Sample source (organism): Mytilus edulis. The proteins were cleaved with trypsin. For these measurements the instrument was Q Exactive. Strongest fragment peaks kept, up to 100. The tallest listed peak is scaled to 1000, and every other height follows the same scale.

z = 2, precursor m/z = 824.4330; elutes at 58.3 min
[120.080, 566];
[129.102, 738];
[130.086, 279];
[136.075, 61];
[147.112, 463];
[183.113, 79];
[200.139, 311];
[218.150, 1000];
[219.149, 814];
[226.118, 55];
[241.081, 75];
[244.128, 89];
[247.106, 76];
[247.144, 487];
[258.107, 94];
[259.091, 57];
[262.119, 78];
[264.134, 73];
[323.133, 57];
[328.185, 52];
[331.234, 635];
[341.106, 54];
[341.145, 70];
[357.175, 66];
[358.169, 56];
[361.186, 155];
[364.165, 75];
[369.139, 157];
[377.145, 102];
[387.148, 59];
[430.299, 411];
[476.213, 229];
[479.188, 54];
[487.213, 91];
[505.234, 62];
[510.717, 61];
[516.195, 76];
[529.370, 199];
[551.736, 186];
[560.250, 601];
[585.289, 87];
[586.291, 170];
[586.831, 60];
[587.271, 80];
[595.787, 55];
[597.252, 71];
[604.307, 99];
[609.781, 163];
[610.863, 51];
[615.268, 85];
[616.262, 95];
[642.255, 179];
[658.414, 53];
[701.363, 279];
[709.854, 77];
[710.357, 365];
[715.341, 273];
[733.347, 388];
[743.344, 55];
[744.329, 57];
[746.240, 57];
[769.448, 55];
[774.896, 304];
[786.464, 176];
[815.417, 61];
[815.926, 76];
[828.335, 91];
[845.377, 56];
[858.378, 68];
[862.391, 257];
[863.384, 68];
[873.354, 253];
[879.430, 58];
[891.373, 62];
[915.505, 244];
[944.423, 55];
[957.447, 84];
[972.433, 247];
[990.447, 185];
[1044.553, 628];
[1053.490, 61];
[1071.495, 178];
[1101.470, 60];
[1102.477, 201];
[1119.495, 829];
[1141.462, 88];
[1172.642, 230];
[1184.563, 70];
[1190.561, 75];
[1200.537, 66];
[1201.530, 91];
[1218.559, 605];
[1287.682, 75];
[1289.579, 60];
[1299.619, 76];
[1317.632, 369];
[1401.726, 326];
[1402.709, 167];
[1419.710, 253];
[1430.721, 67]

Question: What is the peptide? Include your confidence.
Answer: VFNDKEEQEVVIAK
Conf.: 99%

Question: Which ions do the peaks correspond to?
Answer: 147.112 is y1 +K; 218.150 is y2 +A; 331.234 is y3 +I; 430.299 is y4 +V; 529.370 is y5 +V; 658.414 is y6 +E; 786.464 is y7 +Q; 915.505 is y8 +E; 1044.553 is y9 +E; 1172.642 is y10 +K; 586.831 is y10++; 1287.682 is y11 +D; 1401.726 is y12 +N; 701.363 is y12++; 774.896 is y13++ +F; 247.144 is b2 +VF; 361.186 is b3 +N; 476.213 is b4 +D; 604.307 is b5 +K; 733.347 is b6 +E; 862.391 is b7 +E; 990.447 is b8 +Q; 1119.495 is b9 +E; 560.250 is b9++; 1218.559 is b10 +V; 609.781 is b10++; 1317.632 is b11 +V; 1430.721 is b12 +I; 129.102 is y1-H2O; 130.086 is y1-NH3; 200.139 is y2-H2O; 769.448 is y7-NH3; 586.291 is b5-H2O; 715.341 is b6-H2O; 845.377 is b7-NH3; 972.433 is b8-H2O; 487.213 is b8-NH3++; 1101.470 is b9-H2O; 1102.477 is b9-NH3; 551.736 is b9-NH3++; 1200.537 is b10-H2O; 1201.530 is b10-NH3; 1299.619 is b11-H2O; 219.149 is a2; 1190.561 is a10; 1402.709 is a12; 815.417 is parent-H2O++; 815.926 is parent-NH3++; 241.081 is int EE-H2O; 244.128 is int DK; 258.107 is int EQ; 259.091 is int EE; 262.119 is int FN; 328.185 is int EVV; 357.175 is int QEV; 358.169 is int NDK; 369.139 is int EEQ-H2O; 377.145 is int FND; 387.148 is int EEQ; 516.195 is int EEQE; 120.080 is imm F

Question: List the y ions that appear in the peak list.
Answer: y1, y2, y3, y4, y5, y6, y7, y8, y9, y10, y11, y12 and y13.

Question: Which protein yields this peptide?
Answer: TXNDC5 (MEDL_59222, A0A8S3UY61), residues 29 to 42.